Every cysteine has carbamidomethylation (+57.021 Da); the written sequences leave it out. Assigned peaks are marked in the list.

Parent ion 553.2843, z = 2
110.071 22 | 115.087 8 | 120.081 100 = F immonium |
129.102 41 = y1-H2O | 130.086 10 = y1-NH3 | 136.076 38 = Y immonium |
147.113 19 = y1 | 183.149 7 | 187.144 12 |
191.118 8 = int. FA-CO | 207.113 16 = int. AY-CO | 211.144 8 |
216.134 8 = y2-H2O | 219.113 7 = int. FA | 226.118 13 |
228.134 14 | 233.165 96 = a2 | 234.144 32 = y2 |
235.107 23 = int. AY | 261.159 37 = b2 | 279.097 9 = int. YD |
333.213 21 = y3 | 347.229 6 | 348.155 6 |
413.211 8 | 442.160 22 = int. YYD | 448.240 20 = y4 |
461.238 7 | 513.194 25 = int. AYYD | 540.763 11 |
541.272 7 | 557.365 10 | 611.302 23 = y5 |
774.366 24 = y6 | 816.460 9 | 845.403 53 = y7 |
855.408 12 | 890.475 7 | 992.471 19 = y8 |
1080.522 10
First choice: IFAYYDVSK (very strong, 99%)
Chemical formula: C54H76N10O15
Theoretical neutral mass: 1104.5492 Da
Error: +4.4 ppm
Matched intensity: 79%
Order not shown by the fragments: none

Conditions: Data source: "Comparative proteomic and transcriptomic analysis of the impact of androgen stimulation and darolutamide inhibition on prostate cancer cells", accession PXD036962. The biological material was derived from Homo sapiens. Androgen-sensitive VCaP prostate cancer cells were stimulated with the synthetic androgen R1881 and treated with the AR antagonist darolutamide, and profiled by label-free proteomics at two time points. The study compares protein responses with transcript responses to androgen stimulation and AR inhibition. Conditions of this sample: strain: VCaP; material: prostate cancer cell line. Peptides were generated by digestion with trypsin. The measurements used Q Exactive Plus as the mass spectrometer and HCD for fragmentation.